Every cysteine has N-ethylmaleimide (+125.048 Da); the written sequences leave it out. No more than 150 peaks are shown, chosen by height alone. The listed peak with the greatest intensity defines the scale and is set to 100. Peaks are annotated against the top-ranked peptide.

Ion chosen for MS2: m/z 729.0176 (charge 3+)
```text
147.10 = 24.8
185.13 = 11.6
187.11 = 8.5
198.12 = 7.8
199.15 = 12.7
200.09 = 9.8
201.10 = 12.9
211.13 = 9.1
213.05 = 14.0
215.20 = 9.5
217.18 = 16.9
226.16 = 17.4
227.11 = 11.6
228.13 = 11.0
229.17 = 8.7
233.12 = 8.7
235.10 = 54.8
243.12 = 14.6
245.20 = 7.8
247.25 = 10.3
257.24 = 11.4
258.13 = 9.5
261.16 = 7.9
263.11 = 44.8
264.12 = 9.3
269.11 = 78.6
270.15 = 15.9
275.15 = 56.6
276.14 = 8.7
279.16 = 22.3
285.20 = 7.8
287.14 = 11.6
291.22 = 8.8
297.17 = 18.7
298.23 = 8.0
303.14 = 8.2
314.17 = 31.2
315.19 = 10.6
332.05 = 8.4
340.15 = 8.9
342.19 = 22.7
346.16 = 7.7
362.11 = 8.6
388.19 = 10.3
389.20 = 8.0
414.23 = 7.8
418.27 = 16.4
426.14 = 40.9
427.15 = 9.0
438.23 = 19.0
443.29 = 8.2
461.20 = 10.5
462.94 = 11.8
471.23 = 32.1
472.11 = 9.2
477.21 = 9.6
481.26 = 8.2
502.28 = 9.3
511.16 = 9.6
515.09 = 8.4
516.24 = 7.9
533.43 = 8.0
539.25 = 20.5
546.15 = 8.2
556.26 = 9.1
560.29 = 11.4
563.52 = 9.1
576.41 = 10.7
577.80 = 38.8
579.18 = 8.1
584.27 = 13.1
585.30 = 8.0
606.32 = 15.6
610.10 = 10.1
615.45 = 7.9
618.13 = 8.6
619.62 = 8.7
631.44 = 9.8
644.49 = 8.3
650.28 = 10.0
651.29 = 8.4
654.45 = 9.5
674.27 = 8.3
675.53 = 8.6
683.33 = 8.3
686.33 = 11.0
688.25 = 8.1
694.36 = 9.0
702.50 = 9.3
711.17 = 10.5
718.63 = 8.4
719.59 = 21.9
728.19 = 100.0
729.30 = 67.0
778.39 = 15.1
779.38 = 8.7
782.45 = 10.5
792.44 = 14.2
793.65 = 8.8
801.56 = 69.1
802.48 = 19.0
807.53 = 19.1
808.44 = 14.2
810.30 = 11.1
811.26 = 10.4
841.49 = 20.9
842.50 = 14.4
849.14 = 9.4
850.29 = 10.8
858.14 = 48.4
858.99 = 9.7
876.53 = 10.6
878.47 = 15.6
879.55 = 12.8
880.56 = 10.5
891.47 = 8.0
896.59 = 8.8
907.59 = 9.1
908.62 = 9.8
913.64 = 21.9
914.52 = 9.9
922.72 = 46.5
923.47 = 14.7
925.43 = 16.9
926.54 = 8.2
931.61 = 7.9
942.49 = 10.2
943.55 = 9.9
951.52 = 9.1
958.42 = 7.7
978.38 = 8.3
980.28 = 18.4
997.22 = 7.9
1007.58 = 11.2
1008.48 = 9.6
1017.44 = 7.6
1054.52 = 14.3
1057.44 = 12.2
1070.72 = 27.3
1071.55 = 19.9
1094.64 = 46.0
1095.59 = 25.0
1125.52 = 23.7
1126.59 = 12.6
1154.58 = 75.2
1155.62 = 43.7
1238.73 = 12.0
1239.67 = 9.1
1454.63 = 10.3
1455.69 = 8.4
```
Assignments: 147.10 y1, 201.10 a1, 275.15 y2, 314.17 a2, 438.23 y3, 471.23 b3, 472.11 b3 iso1, 563.52 y9^2, 584.27 b4, 688.25 b11^2, 792.44 y6-H2O or y13-H2O^2, 801.56 y13^2, 858.14 y14^2, 922.72 y15^2, 925.43 y7, 926.54 y7 iso1, 1054.52 y8, 1125.52 y9, 1126.59 y9 iso1, 1454.63 y12, 1455.69 y12 iso1
Peptide: CLELFSELAEDKEN[Deamidated]YKK - fairly confident
Mods: deamidation on N14; Monoisotopic mass: 2184.0297 Da; Precursor mass error: +0.6 ppm; Matched intensity: 20%; Cleavages seen: 11 of 16; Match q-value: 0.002; Precursor neutral mass: 2184.031 Da; Order taken from the database: C1-L2, S6-L8, K12-N14

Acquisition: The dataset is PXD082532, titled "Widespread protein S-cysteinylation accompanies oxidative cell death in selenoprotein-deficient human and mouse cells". Species in the dataset: Homo sapiens and Mus musculus. Sample conditions: extract: in-gel tryptic digest. The digest was prepared with trypsin. Acquisition details: instrument Orbitrap Fusion Lumos, fragmentation HCD. Fragment m/z values are accurate only to about 0.5.